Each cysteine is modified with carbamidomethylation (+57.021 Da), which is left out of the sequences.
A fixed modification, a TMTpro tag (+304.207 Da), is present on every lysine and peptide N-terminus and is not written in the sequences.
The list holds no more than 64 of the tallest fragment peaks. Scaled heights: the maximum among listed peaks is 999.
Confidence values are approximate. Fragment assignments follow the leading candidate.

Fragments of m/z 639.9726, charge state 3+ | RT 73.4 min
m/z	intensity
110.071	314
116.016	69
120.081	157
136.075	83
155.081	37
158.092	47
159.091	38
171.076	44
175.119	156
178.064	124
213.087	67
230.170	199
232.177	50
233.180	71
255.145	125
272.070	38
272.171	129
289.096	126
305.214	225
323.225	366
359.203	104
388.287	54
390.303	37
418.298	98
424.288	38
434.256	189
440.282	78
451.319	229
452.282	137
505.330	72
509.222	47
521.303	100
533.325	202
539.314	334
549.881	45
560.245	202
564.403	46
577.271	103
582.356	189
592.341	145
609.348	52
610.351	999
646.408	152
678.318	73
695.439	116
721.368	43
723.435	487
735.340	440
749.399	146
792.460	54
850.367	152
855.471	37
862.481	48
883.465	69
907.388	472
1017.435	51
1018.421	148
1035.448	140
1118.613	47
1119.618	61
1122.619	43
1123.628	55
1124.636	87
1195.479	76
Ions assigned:
m/z 120.08: Imm-F
m/z 158.09: y1-17
m/z 159.09: Imm-W
m/z 175.12: y1
m/z 255.15: y2-17
m/z 272.17: y2
m/z 289.10: internal-CQ
m/z 305.21: cleaved tag
m/z 359.20: y3
m/z 424.29: a1
m/z 452.28: b1
m/z 509.22: y9-18^2
m/z 521.30: b2-18
m/z 539.31: b2
m/z 560.25: y4-17
m/z 577.27: y4
m/z 582.36: a3
m/z 592.34: b3-18
m/z 610.35: b3
m/z 678.32: y5
m/z 695.44: a4
m/z 723.44: b4
m/z 735.34: y6
m/z 850.37: y7
m/z 855.47: a5
m/z 883.47: b5
m/z 907.39: y8
m/z 1017.44: y9-18
m/z 1018.42: y9-17
m/z 1035.45: y9
m/z 1195.48: y10
Sequence: FSAICQGDGTW(+31.99)SPR - very likely, 90%
PTMs: dioxidation on W11 | Theoretical neutral mass: 1916.9012 Da | Precursor mass error: -2.7 ppm | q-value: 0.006 | From protein: C4b-binding protein alpha chain (C4BPA, P04003) | Position in protein: 405-418 | Taxon: Homo sapiens | Measured neutral mass: 1916.896 Da

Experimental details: Biological source: Homo sapiens. Proteolysis: trypsin. The instrument was Orbitrap Exploris 480, and the fragmentation method was HCD.